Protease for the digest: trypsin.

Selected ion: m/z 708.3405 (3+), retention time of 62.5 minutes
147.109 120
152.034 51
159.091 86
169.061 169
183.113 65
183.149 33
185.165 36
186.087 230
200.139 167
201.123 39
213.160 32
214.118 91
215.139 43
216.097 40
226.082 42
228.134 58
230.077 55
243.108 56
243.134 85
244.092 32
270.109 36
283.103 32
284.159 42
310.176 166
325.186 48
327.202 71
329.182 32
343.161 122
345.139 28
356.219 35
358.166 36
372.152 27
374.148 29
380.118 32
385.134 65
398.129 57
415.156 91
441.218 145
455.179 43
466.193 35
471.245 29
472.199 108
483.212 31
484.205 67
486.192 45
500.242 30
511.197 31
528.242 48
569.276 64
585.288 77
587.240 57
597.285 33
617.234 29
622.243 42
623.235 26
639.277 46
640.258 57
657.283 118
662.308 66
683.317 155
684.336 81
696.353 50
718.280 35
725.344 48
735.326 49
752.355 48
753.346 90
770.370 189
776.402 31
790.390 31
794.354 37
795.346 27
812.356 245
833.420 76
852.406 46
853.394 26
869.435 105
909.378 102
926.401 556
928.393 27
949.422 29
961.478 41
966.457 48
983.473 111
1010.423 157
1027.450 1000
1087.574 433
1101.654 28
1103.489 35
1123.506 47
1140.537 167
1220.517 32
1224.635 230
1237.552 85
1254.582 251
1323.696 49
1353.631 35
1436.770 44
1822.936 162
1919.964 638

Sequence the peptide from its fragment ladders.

The 3+ precursor ion, m/z 708.3405, has neutral mass 2122.000 Da.

For the y series, read from the C-terminus and start from water plus a proton (19.018):
y2 310.176: +291.158 = a gap that may be K + Y (this step gives no order)
y3 441.218: +131.042 = M
y4 569.276: +128.058 = Q
y5 683.317: +114.041 = N
y6 812.356: +129.039 = E
y7 926.401: +114.045 = N
y8 1027.450: +101.049 = T
y9 1140.537: +113.087 = L/I
y10 1254.582: +114.045 = N
y11 1353.631: +99.049 = V
Gap between the last y ion and the whole peptide (MH+): 769.38 = an unread stretch

b fragments, read from the N-terminus, starting with one proton (1.007):
b2 186.087: +185.080 = a gap that may be A + N, or G + Q (this step gives no order)
b4 415.156: +229.069 = a gap that may be D + N (this step gives no order)
b5 528.242: +113.086 = L/I
b6 657.283: +129.041 = E
b7 770.370: +113.087 = L/I
b8 869.435: +99.065 = V
b9 983.473: +114.038 = N

Reading, N- to C-terminus: [gap 185.080][gap 229.069]LELVNLTNENQM[gap 291.158] (unresolved stretches are given as masses). Each L may be isoleucine.

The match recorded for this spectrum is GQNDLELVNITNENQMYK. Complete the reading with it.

185.080 Da is GQ, whose residues add up to 185.080.
229.069 Da is ND, whose residues add up to 229.070.
291.158 Da is YK, whose residues add up to 291.158.
Calculated mass 2122.000 Da; observed 2122.000 Da.

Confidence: very high, 99%
Peak labels: 169.061 -> b2-NH3, 185.165 -> internal LV-CO, 186.087 -> b2, 200.139 -> internal NI-CO, 213.160 -> internal LV, 214.118 -> internal VN, 215.139 -> internal IT, 216.097 -> internal TN, 226.082 -> internal NE-H2O, 228.134 -> internal NI, 230.077 -> internal ND, 243.108 -> internal QN, 243.134 -> internal LE, 244.092 -> internal NE, 283.103 -> b3-NH3, 310.176 -> y2, 327.202 -> internal LVN, 329.182 -> internal NIT, 343.161 -> internal NDL, 345.139 -> internal TNE, 356.219 -> internal LEL, 372.152 -> internal ENQ, 374.148 -> internal NQM, 398.129 -> b4-NH3, 415.156 -> b4, 441.218 -> y3, 471.245 -> internal DLEL, 486.192 -> internal NENQ, 528.242 -> b5, 569.276 -> y4, 639.277 -> b6-H2O, 640.258 -> b6-NH3, 657.283 -> b6, 683.317 -> y5, 752.355 -> b7-H2O, 753.346 -> b7-NH3, 770.370 -> b7, 794.354 -> y6-H2O, 812.356 -> y6, 852.406 -> b8-NH3, 869.435 -> b8, 909.378 -> y7-NH3, 926.401 -> y7, 966.457 -> b9-NH3, 983.473 -> b9, 1010.423 -> y8-NH3, 1027.450 -> y8, 1123.506 -> y9-NH3, 1140.537 -> y9, 1237.552 -> y10-NH3, 1254.582 -> y10, 1353.631 -> y11
Further peaks fit a co-eluting peptide: VTTPINWVPGDDVIVHPSIKGEEATR, 4+, precursor 708.37. Ions: 201.123 -> b2, 662.308 -> y6, 1087.574 -> y10, 1224.635 -> y11, 1323.696 -> y12, 1822.936 -> y17